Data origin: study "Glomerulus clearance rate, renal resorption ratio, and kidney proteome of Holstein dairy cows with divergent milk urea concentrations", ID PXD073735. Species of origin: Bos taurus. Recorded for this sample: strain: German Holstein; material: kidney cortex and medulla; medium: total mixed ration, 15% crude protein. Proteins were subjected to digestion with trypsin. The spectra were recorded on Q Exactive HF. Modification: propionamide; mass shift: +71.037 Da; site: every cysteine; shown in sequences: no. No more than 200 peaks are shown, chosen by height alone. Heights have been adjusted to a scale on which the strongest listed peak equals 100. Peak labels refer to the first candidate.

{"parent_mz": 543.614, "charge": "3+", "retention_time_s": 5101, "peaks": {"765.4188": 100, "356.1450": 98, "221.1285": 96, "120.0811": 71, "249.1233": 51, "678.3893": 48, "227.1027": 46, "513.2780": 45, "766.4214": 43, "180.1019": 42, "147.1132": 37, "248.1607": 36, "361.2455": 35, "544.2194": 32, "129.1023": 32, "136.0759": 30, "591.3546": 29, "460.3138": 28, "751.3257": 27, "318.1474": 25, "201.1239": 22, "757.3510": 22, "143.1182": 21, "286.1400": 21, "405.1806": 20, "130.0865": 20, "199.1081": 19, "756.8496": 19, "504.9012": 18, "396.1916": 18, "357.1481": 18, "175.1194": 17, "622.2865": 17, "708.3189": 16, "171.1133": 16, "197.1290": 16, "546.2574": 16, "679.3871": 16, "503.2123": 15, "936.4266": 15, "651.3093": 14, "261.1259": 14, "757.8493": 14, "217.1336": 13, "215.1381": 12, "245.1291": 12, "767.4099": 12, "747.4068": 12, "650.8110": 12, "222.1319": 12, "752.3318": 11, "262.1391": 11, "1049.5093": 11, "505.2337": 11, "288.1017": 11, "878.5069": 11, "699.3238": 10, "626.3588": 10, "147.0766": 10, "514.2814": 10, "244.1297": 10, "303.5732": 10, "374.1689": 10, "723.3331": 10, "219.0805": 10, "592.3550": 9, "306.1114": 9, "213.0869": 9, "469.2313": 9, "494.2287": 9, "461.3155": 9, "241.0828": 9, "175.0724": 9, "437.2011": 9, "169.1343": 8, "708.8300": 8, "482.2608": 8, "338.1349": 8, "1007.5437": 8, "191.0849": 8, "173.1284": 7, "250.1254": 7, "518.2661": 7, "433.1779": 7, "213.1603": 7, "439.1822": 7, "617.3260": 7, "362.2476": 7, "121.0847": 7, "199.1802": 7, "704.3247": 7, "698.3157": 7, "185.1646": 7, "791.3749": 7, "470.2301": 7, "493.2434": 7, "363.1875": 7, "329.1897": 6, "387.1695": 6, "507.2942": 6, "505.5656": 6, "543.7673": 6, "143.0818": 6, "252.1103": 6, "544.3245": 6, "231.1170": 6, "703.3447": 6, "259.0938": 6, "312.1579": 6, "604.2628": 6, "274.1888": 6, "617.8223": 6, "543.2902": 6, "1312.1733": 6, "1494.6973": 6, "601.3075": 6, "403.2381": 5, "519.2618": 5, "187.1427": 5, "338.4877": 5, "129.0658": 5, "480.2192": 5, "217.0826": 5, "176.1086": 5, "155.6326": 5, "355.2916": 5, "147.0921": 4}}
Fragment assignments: 120.0811 = imm(F), 121.0847 = imm(F) 13C, 129.1023 = y1-18, 130.0865 = y1-17, 147.1132 = y1, 221.1285 = a2, 222.1319 = a2 13C, 231.1170 = b2-18, 248.1607 = y2, 249.1233 = b2, 250.1254 = b2 13C, 288.1017 = internal-SSM-18, 306.1114 = internal-SSM, 318.1474 = internal-SMV, 338.1349 = internal-PEE-18, 356.1450 = internal-PEE, 357.1481 = internal-PEE 13C, 361.2455 = y3, 362.2476 = y3 13C, 374.1689 = internal-FPE, 396.1916 = b3, 405.1806 = internal-SSMV, 460.3138 = y4, 461.3155 = y4 13C, 469.2313 = internal-PEEI, 493.2434 = b4, 503.2123 = internal-FPEE, 591.3546 = y5, 592.3550 = y5 13C, 617.3260 = y11^2+, 617.8223 = y11^2+ 13C, 622.2865 = b5, 678.3893 = y6, 679.3871 = y6 13C, 723.3331 = a6, 747.4068 = y7-18, 751.3257 = b6, 752.3318 = b6 13C, 765.4188 = y7, 766.4214 = y7 13C, 878.5069 = y8, 1007.5437 = y9
Possible sequences:
* TFFPEEISSMVLTK	99%
Modifications: none
Elemental formula: C75H117N15O23S
Monoisotopic mass: 1627.8167 Da
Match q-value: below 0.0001
Protein match: Heat shock-related 70 kDa protein 2 (HSPA2, P34933)
Residues: 114-127
Taxon: Bos taurus
Order taken from the database: T1-F2